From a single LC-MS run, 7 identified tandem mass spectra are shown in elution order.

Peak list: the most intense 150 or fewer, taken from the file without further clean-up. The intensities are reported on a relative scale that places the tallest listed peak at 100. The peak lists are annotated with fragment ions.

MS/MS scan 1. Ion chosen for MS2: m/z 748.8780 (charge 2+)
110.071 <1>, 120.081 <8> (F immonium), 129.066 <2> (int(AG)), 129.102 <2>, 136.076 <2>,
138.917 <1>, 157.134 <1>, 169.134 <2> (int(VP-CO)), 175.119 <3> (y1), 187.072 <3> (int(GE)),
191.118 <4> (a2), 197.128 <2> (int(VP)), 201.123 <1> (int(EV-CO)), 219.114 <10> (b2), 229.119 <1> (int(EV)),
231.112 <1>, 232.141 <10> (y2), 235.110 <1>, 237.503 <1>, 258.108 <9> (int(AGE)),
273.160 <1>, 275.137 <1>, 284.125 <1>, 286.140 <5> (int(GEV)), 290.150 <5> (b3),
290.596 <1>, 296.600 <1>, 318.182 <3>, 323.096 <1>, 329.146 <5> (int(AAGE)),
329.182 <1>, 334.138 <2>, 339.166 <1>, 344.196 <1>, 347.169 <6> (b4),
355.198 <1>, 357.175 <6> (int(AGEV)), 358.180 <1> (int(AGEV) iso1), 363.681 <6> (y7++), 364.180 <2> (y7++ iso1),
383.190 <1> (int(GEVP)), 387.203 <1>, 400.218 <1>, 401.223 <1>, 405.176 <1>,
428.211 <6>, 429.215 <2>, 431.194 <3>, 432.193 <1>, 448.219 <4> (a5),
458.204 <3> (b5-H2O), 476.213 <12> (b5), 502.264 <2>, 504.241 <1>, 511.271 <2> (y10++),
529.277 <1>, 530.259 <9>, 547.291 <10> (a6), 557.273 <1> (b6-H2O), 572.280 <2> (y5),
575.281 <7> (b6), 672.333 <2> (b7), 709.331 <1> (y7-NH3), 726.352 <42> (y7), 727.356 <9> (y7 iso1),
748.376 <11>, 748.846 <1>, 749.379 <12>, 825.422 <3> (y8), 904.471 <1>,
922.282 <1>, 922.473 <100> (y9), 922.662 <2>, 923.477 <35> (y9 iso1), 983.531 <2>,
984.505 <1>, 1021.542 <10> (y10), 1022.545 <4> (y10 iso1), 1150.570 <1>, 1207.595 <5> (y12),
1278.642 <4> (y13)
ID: FAAGEVPVPGPQN[Deamidated]GR
Estimated confidence: highly likely, 95%
Also possible: n/a
Calculated mass: 1495.7419 Da
Explained intensity: 80%
Bond coverage: 10 of 14
Organism: Paracoccus denitrificans
Residues the ladder does not order: F1-A2, P9-G10, P11-N13

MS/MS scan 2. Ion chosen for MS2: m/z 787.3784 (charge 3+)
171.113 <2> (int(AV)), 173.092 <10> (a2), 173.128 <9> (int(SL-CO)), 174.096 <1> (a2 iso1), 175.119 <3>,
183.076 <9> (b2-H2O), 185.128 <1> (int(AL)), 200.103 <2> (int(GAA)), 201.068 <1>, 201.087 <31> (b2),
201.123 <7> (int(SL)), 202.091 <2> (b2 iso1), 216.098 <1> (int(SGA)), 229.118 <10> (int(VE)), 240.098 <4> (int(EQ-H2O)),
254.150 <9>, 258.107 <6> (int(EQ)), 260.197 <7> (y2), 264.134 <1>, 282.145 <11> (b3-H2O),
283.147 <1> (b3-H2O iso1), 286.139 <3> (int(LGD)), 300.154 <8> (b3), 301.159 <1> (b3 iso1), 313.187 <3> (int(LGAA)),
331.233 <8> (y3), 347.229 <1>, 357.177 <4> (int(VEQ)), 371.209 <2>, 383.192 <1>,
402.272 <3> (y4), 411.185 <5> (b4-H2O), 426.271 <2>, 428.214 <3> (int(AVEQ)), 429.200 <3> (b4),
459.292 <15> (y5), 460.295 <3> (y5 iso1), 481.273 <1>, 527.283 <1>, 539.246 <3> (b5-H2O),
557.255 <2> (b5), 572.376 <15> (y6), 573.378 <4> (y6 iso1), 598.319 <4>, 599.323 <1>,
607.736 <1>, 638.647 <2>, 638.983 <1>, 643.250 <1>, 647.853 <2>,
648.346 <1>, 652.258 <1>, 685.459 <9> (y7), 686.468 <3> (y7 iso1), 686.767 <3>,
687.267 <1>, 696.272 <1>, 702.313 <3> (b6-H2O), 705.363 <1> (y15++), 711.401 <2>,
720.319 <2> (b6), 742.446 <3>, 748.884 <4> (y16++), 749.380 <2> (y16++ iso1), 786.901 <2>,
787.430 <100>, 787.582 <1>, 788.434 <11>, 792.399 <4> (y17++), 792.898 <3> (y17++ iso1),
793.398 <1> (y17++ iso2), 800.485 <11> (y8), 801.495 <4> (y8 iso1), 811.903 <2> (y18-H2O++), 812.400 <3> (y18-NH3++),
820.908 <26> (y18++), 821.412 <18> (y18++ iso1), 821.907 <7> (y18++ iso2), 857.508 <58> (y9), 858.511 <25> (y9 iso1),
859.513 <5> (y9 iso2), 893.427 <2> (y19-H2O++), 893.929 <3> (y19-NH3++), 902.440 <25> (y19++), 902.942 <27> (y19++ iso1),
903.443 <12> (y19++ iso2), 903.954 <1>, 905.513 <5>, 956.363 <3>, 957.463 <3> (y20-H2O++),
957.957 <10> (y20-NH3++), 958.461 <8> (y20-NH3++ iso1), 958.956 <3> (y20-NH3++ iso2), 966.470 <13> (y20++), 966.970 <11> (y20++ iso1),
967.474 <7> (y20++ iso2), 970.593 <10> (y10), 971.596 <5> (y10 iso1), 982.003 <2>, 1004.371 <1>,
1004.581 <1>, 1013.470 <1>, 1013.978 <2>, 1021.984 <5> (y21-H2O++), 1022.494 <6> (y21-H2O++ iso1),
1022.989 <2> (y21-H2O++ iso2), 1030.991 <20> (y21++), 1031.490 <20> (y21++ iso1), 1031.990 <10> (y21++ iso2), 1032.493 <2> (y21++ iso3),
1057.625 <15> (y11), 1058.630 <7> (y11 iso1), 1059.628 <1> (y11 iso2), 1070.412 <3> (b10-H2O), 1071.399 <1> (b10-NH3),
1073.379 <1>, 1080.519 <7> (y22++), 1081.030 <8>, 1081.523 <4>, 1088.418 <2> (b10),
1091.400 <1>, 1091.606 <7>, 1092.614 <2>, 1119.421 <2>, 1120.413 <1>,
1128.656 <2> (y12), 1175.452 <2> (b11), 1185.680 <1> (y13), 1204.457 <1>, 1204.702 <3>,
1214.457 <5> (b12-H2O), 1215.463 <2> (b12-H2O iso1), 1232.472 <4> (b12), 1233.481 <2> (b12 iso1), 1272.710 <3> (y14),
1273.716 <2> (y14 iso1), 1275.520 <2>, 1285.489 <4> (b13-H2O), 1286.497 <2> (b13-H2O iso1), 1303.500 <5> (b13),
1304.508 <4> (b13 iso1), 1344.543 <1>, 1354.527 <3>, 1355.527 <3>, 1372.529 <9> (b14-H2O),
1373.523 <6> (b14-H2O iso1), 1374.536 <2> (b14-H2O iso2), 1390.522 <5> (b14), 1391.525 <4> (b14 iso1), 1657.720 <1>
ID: EAVEQYGSSDSGASLGDILGAALK + a sodium ion in place of a proton (+21.982 Da) (site open)
Estimated confidence: highly likely, 90%
Also possible: n/a
Organism: Paracoccus denitrificans

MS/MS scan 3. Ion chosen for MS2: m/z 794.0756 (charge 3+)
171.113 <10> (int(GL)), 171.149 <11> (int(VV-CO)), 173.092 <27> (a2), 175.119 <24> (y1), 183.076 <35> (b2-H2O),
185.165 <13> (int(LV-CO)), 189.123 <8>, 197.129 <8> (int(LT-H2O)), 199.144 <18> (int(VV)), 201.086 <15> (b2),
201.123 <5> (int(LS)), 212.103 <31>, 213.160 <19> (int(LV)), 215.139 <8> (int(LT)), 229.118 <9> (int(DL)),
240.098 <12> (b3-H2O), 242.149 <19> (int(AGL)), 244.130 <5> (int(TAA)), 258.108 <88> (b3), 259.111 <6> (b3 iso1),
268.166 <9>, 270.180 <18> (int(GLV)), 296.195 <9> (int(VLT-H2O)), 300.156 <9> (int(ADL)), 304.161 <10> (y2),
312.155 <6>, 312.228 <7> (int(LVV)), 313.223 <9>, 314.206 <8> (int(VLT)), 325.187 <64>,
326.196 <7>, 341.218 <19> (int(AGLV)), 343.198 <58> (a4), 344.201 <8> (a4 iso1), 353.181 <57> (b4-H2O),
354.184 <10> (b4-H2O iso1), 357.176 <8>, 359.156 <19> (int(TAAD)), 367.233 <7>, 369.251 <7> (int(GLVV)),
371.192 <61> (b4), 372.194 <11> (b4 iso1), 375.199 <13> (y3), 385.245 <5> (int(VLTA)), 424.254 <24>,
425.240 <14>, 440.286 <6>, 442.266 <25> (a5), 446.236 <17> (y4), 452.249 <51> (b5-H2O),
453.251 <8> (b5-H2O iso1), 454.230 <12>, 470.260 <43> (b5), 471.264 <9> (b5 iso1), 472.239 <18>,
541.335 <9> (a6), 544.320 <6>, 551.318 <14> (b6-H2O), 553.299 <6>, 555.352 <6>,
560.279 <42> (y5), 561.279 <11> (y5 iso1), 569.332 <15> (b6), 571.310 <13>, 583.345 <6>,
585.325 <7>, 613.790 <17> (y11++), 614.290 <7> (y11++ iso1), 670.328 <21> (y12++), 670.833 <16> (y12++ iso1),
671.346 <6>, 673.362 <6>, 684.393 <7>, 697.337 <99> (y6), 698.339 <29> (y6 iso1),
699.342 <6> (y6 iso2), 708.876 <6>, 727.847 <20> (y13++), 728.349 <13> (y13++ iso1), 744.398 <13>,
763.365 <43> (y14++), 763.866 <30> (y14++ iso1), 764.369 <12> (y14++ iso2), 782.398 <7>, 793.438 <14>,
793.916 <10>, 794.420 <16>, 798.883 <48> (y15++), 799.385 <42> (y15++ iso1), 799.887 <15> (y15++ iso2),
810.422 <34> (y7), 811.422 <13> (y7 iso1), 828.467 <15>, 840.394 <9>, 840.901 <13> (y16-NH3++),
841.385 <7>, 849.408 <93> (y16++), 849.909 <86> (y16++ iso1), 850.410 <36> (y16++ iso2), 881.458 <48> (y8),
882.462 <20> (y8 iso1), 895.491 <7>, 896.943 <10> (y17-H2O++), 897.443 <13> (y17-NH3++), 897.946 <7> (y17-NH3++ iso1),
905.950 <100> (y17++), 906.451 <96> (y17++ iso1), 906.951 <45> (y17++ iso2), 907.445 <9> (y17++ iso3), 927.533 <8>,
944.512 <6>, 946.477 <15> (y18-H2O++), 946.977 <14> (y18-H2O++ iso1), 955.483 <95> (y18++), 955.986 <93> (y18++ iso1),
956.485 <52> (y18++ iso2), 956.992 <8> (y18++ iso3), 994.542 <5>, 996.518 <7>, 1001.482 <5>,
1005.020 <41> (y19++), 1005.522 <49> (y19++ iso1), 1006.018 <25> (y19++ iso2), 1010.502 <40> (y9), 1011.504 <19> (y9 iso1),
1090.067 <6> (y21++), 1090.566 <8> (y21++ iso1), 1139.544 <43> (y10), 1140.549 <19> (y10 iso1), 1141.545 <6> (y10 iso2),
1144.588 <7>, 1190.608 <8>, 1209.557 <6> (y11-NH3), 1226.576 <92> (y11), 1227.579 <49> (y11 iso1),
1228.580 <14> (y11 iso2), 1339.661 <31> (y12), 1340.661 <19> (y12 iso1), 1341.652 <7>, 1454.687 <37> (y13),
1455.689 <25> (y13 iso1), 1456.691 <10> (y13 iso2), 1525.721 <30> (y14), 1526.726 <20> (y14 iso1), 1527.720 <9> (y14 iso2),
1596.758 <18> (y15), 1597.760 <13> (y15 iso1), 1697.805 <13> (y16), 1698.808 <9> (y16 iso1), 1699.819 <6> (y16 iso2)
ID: EAGLVVLTAADLSEEAIHNAAER at M+1
Estimated confidence: almost certain, 99%
Also possible: n/a
Calculated mass: 2378.2078 Da
Explained intensity: 87%
Bond coverage: 21 of 22
Organism: Paracoccus denitrificans
Residues the ladder does not order: E1-A2

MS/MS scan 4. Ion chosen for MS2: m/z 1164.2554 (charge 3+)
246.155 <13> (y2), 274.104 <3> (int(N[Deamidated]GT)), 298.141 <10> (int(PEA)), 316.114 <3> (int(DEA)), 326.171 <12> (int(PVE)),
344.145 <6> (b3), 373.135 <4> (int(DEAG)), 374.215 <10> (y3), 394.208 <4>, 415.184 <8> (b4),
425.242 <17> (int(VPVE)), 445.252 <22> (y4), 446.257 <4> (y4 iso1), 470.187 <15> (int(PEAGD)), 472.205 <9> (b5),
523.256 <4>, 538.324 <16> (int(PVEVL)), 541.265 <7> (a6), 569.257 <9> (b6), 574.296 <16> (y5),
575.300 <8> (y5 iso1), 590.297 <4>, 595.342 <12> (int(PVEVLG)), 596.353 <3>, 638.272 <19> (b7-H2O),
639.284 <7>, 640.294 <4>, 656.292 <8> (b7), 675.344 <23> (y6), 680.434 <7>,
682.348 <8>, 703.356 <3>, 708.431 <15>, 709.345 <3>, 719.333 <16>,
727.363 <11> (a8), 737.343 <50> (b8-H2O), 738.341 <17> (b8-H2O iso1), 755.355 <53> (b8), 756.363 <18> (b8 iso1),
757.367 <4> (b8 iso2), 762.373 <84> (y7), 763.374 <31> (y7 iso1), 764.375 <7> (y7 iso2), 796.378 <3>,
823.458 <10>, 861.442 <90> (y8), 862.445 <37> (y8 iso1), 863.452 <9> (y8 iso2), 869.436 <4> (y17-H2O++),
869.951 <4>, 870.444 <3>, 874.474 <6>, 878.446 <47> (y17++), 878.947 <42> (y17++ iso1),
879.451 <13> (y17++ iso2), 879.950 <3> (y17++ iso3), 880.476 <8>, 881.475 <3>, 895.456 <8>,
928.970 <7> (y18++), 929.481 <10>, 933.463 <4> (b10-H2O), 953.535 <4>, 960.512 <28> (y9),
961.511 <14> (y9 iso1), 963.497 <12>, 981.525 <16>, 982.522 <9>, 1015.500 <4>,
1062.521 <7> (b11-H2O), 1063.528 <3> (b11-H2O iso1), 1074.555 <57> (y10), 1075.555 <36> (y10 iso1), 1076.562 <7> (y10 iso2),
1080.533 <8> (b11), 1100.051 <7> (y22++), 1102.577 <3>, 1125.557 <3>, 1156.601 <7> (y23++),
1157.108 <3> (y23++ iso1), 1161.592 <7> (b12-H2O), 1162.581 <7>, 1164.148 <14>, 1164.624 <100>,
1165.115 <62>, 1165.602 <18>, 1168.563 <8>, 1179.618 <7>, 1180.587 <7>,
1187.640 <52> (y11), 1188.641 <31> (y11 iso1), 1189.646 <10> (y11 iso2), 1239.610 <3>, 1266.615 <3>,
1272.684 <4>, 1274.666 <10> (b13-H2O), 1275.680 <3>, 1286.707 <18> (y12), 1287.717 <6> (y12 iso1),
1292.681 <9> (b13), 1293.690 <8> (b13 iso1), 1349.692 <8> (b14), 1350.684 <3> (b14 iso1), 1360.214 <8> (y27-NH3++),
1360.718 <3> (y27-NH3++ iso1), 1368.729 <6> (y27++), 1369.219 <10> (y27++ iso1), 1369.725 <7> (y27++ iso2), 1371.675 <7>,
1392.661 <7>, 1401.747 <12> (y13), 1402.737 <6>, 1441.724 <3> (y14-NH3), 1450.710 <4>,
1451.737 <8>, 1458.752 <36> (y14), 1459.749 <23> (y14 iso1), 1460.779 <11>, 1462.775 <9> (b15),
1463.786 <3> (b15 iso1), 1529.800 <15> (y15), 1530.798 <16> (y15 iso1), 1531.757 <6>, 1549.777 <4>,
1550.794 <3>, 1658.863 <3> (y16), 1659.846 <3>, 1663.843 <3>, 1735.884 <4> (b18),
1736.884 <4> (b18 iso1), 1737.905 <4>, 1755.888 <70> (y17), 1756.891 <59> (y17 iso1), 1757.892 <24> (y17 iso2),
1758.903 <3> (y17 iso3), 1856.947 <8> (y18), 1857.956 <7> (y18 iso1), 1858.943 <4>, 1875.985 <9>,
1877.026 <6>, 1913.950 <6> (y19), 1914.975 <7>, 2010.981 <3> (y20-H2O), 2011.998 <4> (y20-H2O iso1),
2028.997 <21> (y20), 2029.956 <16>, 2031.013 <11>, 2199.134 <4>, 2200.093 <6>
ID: VDEAGPSVPVEVLGLN[Deamidated]GTPEAGDVLNVVSTEAQAR
Estimated confidence: almost certain, 98%
Also possible: n/a
Calculated mass: 3489.7475 Da
Explained intensity: 73%
Bond coverage: 29 of 34
Organism: Paracoccus denitrificans
Residues the ladder does not order: V1-E3, P9-E11, A34-R35

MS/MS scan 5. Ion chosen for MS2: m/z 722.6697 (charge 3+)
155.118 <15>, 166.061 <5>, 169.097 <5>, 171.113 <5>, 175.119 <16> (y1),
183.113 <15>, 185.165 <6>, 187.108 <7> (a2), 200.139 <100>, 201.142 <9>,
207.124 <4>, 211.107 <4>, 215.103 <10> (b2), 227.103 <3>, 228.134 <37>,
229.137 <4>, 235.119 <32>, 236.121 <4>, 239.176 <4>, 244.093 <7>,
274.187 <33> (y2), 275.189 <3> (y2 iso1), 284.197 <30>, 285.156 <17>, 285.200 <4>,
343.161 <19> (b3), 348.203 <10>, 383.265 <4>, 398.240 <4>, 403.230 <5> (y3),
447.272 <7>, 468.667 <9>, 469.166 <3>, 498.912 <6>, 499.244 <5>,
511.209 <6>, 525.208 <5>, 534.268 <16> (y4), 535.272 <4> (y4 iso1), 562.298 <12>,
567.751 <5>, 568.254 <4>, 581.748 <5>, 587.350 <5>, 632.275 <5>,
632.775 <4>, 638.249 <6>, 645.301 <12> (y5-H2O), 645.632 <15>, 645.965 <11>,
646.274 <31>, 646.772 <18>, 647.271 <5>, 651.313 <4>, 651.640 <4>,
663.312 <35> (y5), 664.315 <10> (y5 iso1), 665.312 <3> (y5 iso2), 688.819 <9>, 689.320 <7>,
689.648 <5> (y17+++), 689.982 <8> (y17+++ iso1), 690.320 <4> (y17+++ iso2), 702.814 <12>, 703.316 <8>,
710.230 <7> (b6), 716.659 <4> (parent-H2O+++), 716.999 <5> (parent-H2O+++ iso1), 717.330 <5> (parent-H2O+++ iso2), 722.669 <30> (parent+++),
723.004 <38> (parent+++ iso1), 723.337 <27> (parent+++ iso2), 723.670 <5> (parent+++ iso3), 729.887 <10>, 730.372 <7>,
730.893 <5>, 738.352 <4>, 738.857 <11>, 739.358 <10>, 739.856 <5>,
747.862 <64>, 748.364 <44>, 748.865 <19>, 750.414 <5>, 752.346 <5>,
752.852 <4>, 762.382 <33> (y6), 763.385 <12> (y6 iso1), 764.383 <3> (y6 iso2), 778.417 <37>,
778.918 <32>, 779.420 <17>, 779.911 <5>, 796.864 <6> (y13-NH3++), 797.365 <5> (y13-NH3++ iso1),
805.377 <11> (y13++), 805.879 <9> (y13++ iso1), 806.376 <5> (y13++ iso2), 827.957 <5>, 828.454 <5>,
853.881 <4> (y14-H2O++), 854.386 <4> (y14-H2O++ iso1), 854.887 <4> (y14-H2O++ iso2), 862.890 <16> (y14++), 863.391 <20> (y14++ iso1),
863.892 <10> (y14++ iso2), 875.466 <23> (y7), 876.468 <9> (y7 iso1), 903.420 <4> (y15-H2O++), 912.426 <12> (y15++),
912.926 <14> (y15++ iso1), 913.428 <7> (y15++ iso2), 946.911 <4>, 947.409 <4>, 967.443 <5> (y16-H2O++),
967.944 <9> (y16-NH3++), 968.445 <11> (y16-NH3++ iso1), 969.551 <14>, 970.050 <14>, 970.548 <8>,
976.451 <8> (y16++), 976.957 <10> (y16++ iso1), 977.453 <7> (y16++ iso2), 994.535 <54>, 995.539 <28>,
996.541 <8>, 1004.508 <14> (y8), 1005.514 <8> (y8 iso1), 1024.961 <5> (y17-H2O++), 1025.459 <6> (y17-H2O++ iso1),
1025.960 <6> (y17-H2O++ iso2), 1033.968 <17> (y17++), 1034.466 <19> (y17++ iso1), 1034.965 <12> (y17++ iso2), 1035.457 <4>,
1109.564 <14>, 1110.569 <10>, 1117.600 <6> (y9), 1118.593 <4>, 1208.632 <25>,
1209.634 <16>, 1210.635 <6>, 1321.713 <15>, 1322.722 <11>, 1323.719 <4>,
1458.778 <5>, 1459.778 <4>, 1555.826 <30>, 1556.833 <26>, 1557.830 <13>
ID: VDQVDDPELLELVEMEVR and a calcium ion in place of two protons (+37.947 Da), position not fixed by the fragments
Estimated confidence: highly likely, 90%
Also possible: n/a
Organism: Paracoccus denitrificans

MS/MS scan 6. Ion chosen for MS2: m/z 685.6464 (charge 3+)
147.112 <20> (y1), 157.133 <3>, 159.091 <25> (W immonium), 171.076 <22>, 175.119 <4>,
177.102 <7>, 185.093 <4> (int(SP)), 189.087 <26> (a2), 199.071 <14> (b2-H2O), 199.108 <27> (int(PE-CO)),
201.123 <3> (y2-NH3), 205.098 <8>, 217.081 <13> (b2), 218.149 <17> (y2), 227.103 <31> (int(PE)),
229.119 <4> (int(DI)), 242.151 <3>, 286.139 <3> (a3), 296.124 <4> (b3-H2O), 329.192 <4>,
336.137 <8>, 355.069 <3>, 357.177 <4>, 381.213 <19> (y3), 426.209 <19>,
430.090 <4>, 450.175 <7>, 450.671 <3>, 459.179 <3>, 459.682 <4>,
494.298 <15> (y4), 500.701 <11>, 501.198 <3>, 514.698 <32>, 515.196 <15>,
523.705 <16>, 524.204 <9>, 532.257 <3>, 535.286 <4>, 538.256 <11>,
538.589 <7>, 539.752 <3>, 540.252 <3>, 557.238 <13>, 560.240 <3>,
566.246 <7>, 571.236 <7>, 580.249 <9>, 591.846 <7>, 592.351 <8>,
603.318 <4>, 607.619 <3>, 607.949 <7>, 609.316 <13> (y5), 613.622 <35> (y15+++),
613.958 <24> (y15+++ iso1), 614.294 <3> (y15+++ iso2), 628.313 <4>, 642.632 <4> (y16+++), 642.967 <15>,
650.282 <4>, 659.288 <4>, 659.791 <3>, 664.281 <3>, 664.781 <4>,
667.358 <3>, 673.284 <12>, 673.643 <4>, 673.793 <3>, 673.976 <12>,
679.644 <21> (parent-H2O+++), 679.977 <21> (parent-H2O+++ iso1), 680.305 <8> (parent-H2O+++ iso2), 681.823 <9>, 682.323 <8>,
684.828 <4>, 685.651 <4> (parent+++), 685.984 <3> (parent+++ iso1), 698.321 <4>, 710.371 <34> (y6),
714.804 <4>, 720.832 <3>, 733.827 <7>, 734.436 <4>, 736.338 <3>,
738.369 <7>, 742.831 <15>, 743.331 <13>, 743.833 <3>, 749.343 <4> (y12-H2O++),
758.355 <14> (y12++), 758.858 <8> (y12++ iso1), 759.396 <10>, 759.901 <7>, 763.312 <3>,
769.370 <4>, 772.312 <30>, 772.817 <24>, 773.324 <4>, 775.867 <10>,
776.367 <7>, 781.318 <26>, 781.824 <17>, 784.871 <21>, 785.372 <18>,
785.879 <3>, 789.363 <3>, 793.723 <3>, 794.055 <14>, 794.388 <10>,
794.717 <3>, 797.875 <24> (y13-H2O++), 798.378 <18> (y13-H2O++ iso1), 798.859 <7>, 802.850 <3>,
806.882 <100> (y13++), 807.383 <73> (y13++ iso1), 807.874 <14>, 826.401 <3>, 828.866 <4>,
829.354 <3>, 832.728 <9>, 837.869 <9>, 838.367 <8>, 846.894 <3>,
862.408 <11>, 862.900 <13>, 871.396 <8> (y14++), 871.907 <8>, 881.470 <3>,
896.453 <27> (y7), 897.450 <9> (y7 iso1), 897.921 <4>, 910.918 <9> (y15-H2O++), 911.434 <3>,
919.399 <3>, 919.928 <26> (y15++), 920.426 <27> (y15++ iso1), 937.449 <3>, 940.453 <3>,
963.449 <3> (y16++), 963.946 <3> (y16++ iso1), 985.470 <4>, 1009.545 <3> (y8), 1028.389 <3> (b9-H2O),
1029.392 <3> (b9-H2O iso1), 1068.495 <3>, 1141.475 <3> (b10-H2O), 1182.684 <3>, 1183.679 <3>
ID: ESPEPPLEELWTDIYAK + a calcium ion in place of two protons (+37.947 Da) (site open)
Estimated confidence: highly likely, 90%
Also possible: n/a
Organism: Paracoccus denitrificans

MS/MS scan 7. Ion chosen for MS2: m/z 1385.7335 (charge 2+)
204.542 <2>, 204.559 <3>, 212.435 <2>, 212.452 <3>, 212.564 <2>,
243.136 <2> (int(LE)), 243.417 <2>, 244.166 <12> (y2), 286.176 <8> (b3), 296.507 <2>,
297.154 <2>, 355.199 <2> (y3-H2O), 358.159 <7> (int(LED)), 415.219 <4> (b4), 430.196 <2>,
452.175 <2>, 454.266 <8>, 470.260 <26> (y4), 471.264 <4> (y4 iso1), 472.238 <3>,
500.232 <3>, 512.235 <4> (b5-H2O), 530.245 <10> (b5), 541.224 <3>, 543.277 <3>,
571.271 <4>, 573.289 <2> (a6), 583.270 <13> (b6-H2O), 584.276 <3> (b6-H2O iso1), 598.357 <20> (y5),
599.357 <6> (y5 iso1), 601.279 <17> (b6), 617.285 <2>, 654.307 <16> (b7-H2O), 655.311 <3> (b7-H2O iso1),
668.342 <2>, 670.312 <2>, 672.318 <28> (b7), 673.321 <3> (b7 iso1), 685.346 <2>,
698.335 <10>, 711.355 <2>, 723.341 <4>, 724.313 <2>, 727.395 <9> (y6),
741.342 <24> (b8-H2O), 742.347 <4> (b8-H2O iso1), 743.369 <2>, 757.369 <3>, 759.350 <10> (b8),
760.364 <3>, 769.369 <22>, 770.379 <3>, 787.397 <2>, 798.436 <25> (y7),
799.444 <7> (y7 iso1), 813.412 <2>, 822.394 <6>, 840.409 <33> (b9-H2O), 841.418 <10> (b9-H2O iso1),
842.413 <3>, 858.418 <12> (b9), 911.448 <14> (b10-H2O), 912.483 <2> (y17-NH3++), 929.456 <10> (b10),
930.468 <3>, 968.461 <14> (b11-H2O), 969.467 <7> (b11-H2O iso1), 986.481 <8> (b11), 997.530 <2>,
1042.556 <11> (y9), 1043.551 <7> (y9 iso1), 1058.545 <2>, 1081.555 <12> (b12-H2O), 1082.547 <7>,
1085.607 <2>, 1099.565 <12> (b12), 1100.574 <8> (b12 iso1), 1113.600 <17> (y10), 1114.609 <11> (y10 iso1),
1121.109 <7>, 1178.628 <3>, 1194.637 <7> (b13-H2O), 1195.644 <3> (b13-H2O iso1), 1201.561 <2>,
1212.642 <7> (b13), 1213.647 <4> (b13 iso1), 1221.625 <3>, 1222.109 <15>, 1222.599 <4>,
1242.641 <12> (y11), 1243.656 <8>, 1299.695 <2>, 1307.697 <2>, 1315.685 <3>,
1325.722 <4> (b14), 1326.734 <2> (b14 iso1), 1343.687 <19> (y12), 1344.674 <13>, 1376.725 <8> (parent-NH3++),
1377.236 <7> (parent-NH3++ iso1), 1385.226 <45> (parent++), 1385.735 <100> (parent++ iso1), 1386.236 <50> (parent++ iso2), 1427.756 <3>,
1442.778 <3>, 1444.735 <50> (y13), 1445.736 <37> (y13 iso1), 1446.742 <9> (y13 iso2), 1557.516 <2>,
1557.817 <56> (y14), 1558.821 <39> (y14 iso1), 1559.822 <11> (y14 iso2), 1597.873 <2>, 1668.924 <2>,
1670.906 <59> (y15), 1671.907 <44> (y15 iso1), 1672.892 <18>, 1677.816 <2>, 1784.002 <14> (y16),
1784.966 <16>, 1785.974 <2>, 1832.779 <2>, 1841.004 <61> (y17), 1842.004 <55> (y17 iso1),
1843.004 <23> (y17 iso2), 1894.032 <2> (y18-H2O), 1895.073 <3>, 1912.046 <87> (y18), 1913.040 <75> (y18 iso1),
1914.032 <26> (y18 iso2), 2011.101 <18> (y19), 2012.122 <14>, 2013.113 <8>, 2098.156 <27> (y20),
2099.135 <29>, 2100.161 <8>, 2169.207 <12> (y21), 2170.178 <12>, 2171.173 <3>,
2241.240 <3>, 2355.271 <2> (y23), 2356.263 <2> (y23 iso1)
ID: TALEDAASVAGLLITTEAMIAEKPEPK at M+1
Estimated confidence: almost certain, 99%
Also possible: n/a
Calculated mass: 2768.4518 Da
Explained intensity: 81%
Bond coverage: 21 of 26
Organism: Paracoccus denitrificans
Residues the ladder does not order: T1-L3, M19-I20, P24-E25, P26-K27

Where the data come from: Sampled organism(s): Paracoccus denitrificans SD1. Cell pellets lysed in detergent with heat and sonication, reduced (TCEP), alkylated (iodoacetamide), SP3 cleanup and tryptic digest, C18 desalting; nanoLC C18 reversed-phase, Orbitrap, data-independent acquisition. Conditions of this sample: material: cells. Digestion protease: trypsin. Fragmentation was carried out by HCD, with Orbitrap Exploris 480 as the instrument.